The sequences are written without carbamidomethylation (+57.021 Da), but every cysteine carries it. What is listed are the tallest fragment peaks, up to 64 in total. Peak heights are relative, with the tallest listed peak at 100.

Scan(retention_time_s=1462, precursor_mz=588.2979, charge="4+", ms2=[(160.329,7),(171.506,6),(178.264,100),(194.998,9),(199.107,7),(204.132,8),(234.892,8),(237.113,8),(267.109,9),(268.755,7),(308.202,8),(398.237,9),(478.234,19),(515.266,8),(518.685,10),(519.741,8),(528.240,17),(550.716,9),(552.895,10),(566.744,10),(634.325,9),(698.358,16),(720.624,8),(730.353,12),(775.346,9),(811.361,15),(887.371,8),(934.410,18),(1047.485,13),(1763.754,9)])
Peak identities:
204.13 y2 +GK
398.24 y4 +PP
730.35 y7 +GM(+15.99)Q
478.23 y9 2+ +PQ
199.11 b2 +TP
634.33 b13 2+
698.36 b14 2+ +Q
Candidate: TPPQRPPPQGGPGQPQGM(+15.99)QPPGK
Confidence in the match: very likely, 90%
Mods: oxidation on M18
Chemical formula: C101H160N32O31S
Calculated mass: 2349.1648 Da
Matched intensity: 21%
Protein match: Synapsin-2 (SYN2, A0A096MUZ6)
Location: 450-472
Observed mass: 2349.162 Da
Residues the ladder does not order: T1-P2, P3-G13, P15-Q16, G17-Q19, G22-K23

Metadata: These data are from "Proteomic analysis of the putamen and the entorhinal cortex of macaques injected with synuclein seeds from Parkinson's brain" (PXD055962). Proteolysis: trypsin. Acquisition: HCD on Orbitrap Fusion Lumos.